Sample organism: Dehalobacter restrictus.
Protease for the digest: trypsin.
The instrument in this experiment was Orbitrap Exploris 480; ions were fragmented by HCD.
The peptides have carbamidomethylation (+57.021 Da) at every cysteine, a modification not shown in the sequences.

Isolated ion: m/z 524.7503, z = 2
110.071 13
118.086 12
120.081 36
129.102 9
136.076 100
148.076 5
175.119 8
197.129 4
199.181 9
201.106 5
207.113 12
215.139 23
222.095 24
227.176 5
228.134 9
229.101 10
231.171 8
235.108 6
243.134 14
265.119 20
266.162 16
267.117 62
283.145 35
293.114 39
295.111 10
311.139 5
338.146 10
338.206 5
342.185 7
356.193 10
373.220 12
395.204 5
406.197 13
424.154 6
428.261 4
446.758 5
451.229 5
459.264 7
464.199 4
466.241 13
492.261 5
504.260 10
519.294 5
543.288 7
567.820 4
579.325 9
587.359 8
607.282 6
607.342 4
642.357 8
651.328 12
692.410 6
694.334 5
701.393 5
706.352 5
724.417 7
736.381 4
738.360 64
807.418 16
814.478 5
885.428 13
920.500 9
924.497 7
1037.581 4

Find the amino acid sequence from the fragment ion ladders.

A precursor at m/z 524.7503 with charge 2+ means a neutral mass of 1047.486 Da.

For the y series, read from the C-terminus and start from water plus a proton (19.018):
y1 175.119: +156.101 = R
y3 373.220: +198.101 = a gap that may be P + T (this step gives no order)
y4 504.260: +131.040 = M
y5 651.328: +147.068 = F
y6 738.360: +87.032 = S
y7 885.428: +147.068 = F
From the final y ion to the whole peptide (MH+): 163.07 = Y

Together the steps give YFSFM[gap 198.101]R, with each open stretch written as its mass.

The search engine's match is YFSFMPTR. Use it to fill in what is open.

- PT: calculated 198.100, observed 198.101
The whole peptide comes to 1047.485 Da, against 1047.486 measured.

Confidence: very strong
Fragment ions:
120.081: F immonium
136.076: Y immonium
175.119: y1
283.145: a2
311.139: b2
356.193: y3-17
373.220: y3
504.260: y4
651.328: y5
738.360: y6
885.428: y7